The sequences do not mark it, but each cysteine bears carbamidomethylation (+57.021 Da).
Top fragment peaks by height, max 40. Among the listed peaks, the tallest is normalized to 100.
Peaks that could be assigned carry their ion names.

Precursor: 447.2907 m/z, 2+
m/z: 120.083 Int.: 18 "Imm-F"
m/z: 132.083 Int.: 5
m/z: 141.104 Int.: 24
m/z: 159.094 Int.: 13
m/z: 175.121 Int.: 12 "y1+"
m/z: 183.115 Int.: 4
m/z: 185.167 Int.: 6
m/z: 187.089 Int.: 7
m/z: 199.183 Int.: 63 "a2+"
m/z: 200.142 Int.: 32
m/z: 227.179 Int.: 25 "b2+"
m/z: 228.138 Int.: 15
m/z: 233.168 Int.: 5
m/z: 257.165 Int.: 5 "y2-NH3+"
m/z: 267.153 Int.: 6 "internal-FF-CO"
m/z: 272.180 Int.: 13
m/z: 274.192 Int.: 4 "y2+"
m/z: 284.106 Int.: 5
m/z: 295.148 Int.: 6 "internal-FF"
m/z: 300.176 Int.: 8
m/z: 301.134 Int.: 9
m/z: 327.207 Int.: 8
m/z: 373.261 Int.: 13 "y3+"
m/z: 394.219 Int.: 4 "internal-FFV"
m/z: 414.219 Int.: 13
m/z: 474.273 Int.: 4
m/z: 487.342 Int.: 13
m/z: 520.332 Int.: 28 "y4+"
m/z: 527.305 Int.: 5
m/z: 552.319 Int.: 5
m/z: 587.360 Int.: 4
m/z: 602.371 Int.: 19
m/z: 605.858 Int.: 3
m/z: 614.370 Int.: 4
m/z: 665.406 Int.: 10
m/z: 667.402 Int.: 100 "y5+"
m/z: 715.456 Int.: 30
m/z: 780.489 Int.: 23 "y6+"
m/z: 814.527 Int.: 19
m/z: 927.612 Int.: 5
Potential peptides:
* ILFFVVR, secure
Mods: none; Formula: C46H72N10O8; Monoisotopic mass: 892.5535 Da; Intensity explained: 52%; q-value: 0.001; Measured neutral mass: 892.567 Da; Order taken from the database: none
Looks chimeric with: LWNLVLDALRK, 3+, precursor 447.61. Ions: b2+ 300.176, b3+ 414.219, y4+ 487.342, b4+ 527.305, y5+ 602.371, y6+ 715.456, y7+ 814.527, y8+ 927.612

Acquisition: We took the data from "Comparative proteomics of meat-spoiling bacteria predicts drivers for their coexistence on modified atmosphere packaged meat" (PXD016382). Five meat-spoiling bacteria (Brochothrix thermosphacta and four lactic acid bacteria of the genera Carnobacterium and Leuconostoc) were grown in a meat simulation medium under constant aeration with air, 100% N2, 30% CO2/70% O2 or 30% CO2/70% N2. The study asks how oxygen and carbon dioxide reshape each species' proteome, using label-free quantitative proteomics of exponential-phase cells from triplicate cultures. Recorded for this sample: material: bacterial cells; medium: meat simulation medium; time: exponential growth phase. Digestion of the proteins employed trypsin. Instrument: Q Exactive HF-X (fragmentation by HCD).